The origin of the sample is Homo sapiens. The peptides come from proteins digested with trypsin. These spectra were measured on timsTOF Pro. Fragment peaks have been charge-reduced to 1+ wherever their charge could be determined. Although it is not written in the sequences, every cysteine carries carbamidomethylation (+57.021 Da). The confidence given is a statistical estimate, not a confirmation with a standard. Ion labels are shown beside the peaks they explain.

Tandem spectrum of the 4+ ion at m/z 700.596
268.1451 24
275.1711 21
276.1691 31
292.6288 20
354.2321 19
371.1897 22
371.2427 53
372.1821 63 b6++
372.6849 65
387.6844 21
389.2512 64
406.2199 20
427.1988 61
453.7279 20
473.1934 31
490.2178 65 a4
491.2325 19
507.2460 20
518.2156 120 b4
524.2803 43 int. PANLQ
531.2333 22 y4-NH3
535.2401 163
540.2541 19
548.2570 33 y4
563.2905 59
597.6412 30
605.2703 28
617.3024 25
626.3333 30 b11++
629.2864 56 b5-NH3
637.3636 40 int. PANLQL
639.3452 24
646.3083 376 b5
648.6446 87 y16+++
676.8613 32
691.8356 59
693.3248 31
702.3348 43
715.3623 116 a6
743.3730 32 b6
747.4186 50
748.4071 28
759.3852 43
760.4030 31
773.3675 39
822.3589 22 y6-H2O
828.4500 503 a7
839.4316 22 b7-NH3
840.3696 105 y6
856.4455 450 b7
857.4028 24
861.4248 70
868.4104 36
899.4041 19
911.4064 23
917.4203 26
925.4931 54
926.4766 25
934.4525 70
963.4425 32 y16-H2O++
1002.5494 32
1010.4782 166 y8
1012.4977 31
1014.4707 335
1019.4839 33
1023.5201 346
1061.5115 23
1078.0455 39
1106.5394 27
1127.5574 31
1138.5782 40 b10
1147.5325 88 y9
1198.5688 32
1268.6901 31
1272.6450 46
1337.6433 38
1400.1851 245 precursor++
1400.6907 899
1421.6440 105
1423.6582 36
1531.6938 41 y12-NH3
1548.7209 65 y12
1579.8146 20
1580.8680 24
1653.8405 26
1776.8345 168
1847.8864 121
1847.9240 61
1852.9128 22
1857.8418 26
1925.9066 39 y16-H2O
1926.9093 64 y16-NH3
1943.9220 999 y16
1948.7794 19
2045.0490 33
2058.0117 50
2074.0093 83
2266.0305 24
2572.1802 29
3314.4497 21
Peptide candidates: {"RSNCKPIPANLQLCHGIEYQNMR": "90%"}
Modified residues: only the fixed ones; Formula: C117H191N39O35S3; Protein match: Secreted frizzled-related protein 2 (SFRP2, Q96HF1); Position in protein: 37-59; Species: Homo sapiens